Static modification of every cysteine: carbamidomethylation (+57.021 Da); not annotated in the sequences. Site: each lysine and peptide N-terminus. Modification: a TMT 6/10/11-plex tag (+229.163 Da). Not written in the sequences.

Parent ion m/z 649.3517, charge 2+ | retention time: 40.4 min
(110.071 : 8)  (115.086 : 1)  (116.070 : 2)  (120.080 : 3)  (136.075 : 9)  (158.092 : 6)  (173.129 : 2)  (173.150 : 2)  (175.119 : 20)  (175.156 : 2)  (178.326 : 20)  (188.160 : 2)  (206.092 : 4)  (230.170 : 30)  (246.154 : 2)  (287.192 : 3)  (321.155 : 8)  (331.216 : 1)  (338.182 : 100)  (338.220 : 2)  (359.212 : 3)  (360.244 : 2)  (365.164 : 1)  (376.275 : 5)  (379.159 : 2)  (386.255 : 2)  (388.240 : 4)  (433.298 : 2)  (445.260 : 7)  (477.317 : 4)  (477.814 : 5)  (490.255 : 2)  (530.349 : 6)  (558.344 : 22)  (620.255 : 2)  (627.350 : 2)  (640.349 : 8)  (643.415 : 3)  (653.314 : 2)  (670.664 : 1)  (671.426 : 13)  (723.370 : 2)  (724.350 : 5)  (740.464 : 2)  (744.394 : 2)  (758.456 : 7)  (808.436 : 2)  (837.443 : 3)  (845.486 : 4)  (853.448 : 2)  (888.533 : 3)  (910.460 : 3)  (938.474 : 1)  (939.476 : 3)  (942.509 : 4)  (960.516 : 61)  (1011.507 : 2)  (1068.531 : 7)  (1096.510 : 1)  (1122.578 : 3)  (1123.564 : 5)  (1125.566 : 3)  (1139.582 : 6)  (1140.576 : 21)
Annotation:
175.119  y(1)+
338.182  y(2)+
853.448  y(7)+
910.460  y(8)+
1011.507  y(9)+
287.192  b(1)+
388.240  b(2)+
445.260  b(3)+
558.344  b(4)+
671.426  b(5)+
758.456  b(6)+
845.486  b(7)+
960.516  b(8)+
158.092  y(1)-NH3+
321.155  y(2)-NH3+
942.509  b(8)-H2O+
360.244  a(2)+
530.349  a(4)+
640.349  precursor-H2O++
136.075  imm. Y
230.170  cleaved tag
Top hit: GTGLLSSDYR
Reliability: secure, 99%
Other candidates: n/a
Molecular formula: C53[13C]4H93N14[15N]O19; Monoisotopic mass: 1296.6877 Da; Error: +0.9 ppm; Share of listed intensity explained: 67%; Protein match: Zinc finger CCCH-type antiviral protein 1 (ZC3HAV1, Q7Z2W4); Position in protein: 402-411; Species: Homo sapiens; Precursor neutral mass: 1296.689 Da; Residues the ladder does not order: none

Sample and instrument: The sample under study is from Homo sapiens. The digesting enzyme was trypsin. The spectra come from Orbitrap Fusion Lumos, and fragmentation was by HCD.